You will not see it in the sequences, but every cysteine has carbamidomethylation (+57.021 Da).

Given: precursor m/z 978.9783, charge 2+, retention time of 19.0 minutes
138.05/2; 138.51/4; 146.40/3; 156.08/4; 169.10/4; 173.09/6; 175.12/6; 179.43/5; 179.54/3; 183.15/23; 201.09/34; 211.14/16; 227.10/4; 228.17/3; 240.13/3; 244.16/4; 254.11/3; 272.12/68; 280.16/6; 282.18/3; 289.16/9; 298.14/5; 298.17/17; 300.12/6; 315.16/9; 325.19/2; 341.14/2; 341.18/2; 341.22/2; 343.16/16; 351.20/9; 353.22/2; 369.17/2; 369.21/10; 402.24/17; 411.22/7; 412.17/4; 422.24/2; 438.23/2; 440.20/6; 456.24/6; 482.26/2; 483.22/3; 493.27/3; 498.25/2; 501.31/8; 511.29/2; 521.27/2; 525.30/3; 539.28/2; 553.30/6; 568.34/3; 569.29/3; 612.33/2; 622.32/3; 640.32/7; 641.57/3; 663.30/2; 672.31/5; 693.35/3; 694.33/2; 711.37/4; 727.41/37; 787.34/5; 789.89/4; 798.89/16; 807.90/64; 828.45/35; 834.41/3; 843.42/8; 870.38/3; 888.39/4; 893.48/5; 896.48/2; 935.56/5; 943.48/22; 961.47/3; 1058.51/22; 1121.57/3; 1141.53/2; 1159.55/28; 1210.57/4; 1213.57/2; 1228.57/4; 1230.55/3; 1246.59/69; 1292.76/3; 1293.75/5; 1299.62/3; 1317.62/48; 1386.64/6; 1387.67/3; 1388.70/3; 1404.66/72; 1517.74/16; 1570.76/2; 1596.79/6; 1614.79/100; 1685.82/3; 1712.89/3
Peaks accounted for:
175.12	y1
289.16	y2
402.24	y3
501.31	y4
727.41	y6
828.45	y7
943.48	y8
1058.51	y9
1159.55	y10
1246.59	y11
1317.62	y12
1404.66	y13
1517.74	y14
1614.79	y15
807.90	y15^2+
1685.82	y16
843.42	y16^2+
201.09	b2
272.12	b3
343.16	b4
553.30	b6
640.32	b7
711.37	b8
1230.55	b13
1141.53	y10-18
1228.57	y11-18
1299.62	y12-18
1386.64	y13-18
1596.79	y15-18
798.89	y15-18^2+
834.41	y16-18^2+
254.11	b3-18
622.32	b7-18
693.35	b8-18
173.09	a2
315.16	a4
525.30	a6
612.33	a7
169.10	int AP
183.15	int PL-28
211.14	int PL
227.10	int PE
240.13	int AAP
280.16	int PLS-18
282.18	int APL
298.17	int PLS
353.22	int AAPL
369.17	int EAAP
369.21	int APLS
456.24	int EVLN
Possible sequences:
  AEAAPLSASTDDTPEVLNR (prob. 99%)
Molecular formula: C81H133N23O33 | Theoretical neutral mass: 1955.9436 Da | Mass error: -0.8 ppm | Intensity explained: 84% | Bonds covered: 16 of 18 | Protein match: Phosphatidate cytidylyltransferase (CDS2, A0A8C0RQL0) | Location: 168-186 | Residues the ladder does not order: A1-E2, P14-E15

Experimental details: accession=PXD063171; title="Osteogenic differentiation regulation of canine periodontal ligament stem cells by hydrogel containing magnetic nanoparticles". Species sampled: Canis lupus lupus. Conditions of this sample: material: periodontal ligament stem cells. Cleaved with trypsin. Analysis was carried out on Q Exactive.